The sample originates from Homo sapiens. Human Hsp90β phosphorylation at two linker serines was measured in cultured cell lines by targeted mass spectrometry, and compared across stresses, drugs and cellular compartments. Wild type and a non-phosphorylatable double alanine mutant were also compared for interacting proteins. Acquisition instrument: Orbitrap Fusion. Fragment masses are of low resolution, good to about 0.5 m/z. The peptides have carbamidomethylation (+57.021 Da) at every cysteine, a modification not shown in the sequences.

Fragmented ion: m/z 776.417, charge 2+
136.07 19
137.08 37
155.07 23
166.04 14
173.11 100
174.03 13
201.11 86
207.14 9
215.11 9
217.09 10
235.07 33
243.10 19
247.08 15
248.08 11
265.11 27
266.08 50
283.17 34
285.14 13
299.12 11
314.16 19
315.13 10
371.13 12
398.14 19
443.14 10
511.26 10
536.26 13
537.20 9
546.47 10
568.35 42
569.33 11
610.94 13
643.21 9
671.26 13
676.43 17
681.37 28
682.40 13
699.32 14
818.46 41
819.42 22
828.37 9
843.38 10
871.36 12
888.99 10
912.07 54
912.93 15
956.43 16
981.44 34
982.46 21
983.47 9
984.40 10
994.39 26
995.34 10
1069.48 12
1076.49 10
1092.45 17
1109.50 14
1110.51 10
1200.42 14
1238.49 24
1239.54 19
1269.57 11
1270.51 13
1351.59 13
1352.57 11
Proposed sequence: SLLEQYHLGLDQK(+8)
Probability correct: 99%
Could also be: none
Chemical formula: C63[13C]6H110N16[15N]2O22
Monoisotopic mass: 1550.8184 Da
From protein: Beta-glucuronidase (GUSB, P08236)
Position in protein: 564-576
Neutral mass: 1550.819 Da
Fragment assignments: 136.07: Imm-Y; 137.08: y1-H2O; 155.07: y1; 173.11: a2; 201.11: b2; 265.11: y2-H2O; 266.08: y2-NH3; 283.17: y2; 314.16: b3; 398.14: y3; 443.14: b4; 511.26: y4; 568.35: y5; 569.33: y5 isotope; 676.43: y11^2+; 681.37: y6; 682.40: y6 isotope; 699.32: b12^2+; 818.46: y7; 819.42: y7 isotope; 843.38: a7; 871.36: b7; 981.44: y8; 982.46: y8 isotope; 984.40: b8; 1109.50: y9; 1110.51: y9 isotope; 1238.49: y10; 1239.54: y10 isotope; 1269.57: b11; 1351.59: y11; 1352.57: y11 isotope